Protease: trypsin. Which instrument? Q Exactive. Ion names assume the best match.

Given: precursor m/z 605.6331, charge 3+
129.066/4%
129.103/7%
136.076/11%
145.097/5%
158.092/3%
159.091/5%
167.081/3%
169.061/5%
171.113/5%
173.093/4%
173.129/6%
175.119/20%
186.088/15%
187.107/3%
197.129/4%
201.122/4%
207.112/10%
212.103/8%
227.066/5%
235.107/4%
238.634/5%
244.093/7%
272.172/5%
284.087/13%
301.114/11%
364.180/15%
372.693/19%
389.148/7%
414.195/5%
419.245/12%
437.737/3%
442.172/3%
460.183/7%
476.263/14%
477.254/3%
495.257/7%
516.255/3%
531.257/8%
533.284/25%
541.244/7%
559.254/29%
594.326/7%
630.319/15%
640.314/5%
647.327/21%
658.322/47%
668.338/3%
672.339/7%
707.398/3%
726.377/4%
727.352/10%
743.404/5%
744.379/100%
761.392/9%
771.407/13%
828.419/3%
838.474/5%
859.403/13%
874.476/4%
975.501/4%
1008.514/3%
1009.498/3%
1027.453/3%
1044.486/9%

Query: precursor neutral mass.
Take the m/z, subtract 1.00728, multiply what remains by 3, and you get 1813.877 Da.

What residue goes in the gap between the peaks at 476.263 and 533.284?
The distance between the peaks is 57.021, which fits the residue mass of glycine (G), 57.021.

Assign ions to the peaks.
175.119 is y1, 476.263 is y4, 238.634 is y4++, 533.284 is y5, 647.327 is y6, 744.379 is y7, 372.693 is y7++, 859.403 is y8, 1044.486 is y10, 197.129 is b2, 559.254 is b6, 658.322 is b7, 771.407 is b8, 158.092 is y1-NH3, 516.255 is y5-NH3, 727.352 is y7-NH3, 364.180 is y7-NH3++, 1027.453 is y10-NH3, 495.257 is b6-CH4SO, 541.244 is b6-H2O, 594.326 is b7-CH4SO, 640.314 is b7-H2O, 531.257 is a6, 171.113 is int. AV, 186.088 is int. GQ, 212.103 is int. PN, 244.093 is int. QD, 301.114 is int. GQD, 389.148 is int. PM[Oxidation]GS, 414.195 is int. IGQD, 460.183 is int. PM[Oxidation]GSA

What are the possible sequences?
VPM[Oxidation]GSAVIGQDPNGPGFR
Estimated probability: 99%